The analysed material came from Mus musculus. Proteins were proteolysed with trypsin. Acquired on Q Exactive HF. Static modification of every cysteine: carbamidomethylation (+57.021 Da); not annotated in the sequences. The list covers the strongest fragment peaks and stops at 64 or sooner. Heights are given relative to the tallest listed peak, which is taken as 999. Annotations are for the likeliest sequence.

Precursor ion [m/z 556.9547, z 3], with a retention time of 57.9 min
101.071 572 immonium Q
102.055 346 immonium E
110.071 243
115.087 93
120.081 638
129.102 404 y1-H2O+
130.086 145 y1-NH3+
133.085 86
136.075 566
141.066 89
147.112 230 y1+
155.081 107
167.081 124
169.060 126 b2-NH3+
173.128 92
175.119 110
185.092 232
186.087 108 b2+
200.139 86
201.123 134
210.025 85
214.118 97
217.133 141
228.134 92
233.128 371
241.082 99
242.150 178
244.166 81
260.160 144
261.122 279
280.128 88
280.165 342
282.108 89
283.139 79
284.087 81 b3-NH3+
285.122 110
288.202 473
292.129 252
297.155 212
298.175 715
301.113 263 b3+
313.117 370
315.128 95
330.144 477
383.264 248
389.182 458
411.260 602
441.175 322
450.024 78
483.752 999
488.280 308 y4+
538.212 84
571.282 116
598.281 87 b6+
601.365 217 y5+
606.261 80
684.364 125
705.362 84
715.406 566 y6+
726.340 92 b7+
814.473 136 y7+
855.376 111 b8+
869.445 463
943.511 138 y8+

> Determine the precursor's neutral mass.
Multiplying (m/z − 1.00728) by 3 gives a neutral mass of 1667.842 Da.

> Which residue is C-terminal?
Lysine, symbol K.

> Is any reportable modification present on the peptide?
The answer is no.

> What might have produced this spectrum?
ANDPSLQEVNLNNIK, 0.99

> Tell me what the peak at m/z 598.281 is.
The annotation at m/z 598.281 is b6+, which stands for the first 6 residues (ANDPSL), charge 1+.

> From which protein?
Tropomodulin-2 (Tmod2, Q9JKK7), residues 194 to 208.

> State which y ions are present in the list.
y1, y4, y5, y6, y7 and y8.

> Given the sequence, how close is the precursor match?
The calculated m/z is 556.9566, so the error is -3.3 ppm.